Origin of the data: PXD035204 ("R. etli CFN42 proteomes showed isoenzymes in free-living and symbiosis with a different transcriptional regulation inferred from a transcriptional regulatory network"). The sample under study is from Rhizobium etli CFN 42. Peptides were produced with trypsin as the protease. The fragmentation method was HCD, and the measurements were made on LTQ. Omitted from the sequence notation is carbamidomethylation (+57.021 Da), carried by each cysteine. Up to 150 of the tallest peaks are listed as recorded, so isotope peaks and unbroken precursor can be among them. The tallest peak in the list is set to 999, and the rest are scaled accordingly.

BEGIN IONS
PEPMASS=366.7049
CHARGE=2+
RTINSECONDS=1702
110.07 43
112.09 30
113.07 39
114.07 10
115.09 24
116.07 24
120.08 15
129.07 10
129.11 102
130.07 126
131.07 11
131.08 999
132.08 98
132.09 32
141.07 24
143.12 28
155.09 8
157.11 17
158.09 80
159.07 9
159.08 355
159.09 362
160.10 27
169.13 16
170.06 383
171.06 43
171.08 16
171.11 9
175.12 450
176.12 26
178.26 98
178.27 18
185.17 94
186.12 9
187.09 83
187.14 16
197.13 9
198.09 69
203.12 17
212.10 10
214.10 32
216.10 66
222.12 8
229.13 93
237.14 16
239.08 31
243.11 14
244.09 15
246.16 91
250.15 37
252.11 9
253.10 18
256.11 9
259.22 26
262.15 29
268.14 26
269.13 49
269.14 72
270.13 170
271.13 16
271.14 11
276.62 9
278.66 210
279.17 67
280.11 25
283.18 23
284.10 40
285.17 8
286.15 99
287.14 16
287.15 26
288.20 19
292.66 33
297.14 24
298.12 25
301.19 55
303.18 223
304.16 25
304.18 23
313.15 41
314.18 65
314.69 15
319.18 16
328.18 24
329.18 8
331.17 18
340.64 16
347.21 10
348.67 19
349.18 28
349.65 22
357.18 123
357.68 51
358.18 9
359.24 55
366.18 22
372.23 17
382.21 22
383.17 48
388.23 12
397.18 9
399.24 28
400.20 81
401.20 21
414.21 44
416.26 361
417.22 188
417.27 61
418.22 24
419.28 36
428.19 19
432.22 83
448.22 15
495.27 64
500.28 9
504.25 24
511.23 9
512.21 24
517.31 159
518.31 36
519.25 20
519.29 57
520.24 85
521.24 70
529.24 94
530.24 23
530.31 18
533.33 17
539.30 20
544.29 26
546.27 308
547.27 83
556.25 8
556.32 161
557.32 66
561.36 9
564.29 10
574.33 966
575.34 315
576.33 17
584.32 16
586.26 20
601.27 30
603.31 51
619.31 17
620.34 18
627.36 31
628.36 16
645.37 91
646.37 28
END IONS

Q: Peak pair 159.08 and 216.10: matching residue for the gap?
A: The gap equals 57.02 and corresponds to glycine (G), which has a residue mass of 57.02.

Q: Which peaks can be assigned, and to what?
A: 112.09 (immonium R-NH3), 129.07 (AG internal), 131.08 (a2), 132.09 (a2 13C), 141.07 (b2-H2O), 143.12 (GI-CO internal), 157.11 (y1-H2O), 158.09 (y1-NH3), 159.08 (b2), 171.11 (GI internal), 175.12 (y1), 176.12 (y1 13C), 198.09 (b3-H2O), 216.10 (b3), 229.13 (y2-NH3), 246.16 (y2), 250.15 (y5-H2O++), 278.66 (y6-H2O++), 279.17 (y6-H2O++ 13C), 287.14 (AGTG internal), 314.18 (y7-H2O++), 314.69 (y7-H2O++ 13C), 329.18 (GTGI internal), 359.24 (y3), 399.24 (y4-NH3), 416.26 (y4), 417.27 (y4 13C), 500.28 (y5-NH3), 517.31 (y5), 518.31 (y5 13C), 556.32 (y6-H2O), 574.33 (y6), 575.34 (y6 13C), 576.33 (y6 13C2), 627.36 (y7-H2O), 628.36 (y7-H2O 13C), 645.37 (y7), 646.37 (y7 13C)

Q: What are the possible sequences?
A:
#1 SAGTGIAR (0.99)

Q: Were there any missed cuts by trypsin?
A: Missed cleavages: none.

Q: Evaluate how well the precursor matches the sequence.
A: The deviation from the calculated m/z of 366.7036 is +3.6 ppm.

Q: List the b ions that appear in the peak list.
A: b2 and b3.

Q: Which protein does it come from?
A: Xylulose kinase (xylBch, Q2K432), residues 383 to 390.